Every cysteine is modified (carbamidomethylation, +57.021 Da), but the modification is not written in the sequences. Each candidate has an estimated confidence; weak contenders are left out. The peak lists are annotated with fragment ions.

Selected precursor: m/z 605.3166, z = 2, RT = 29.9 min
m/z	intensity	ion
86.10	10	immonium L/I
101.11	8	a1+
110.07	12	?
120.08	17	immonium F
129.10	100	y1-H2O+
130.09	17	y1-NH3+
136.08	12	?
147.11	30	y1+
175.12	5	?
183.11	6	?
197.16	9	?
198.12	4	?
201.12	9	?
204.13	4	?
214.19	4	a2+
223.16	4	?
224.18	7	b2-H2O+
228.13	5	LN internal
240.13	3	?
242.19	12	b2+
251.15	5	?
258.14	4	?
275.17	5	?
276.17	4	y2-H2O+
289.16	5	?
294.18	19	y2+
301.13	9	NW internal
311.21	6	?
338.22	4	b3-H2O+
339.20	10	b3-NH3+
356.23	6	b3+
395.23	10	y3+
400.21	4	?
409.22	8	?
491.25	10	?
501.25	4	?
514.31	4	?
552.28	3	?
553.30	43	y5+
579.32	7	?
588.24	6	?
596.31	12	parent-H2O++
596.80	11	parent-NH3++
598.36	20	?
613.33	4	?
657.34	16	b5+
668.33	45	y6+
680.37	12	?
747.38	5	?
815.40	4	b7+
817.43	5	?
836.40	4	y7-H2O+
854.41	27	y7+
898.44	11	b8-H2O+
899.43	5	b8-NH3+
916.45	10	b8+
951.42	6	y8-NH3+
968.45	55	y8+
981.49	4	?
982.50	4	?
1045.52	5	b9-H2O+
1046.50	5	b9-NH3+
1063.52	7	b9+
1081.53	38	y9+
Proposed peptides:
- KLNWN(+0.98)GTTFK, probability 99%
Modifications: deamidation on N5
Calculated mass: 1208.6190 Da
Explained intensity: 75%
Backbone bonds with an ion: 8 of 9
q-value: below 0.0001
Observed mass: 1208.619 Da

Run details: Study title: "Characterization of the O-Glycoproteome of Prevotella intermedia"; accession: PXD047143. The material is from Prevotella intermedia ATCC 25611 = DSM 20706. Sample details: strain: ATCC 25611. The digest was prepared with trypsin. The instrument used was Orbitrap Fusion Lumos.